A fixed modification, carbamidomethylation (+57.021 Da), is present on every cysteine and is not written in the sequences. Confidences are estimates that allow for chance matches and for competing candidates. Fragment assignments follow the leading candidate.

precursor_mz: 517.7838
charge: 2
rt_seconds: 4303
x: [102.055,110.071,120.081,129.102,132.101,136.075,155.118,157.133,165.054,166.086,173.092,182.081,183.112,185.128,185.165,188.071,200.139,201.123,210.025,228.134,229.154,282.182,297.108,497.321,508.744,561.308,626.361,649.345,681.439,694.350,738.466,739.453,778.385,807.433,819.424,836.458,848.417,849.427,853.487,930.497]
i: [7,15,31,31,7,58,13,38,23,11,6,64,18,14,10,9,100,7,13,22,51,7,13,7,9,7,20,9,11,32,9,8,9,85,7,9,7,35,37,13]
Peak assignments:
136.075	Y immonium
157.133	int IA-CO
182.081	y1
185.128	int IA
200.139	a2
228.134	b2
297.108	y2
497.321	b4
681.439	b6
694.350	y6
738.466	b7
807.433	y7
836.458	b8-NH3
853.487	b8
Proposed sequence: NLIRIAGDY
Confidence: firm
PTMs: none
Precursor error: -2.5 ppm
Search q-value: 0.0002
Neutral mass: 1033.553 Da

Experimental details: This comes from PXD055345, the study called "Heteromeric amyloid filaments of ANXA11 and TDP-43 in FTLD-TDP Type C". The sample derives from Homo sapiens. Enzyme used for proteolysis: chymotrypsin. Instrument: Q Exactive Plus; fragmentation: HCD.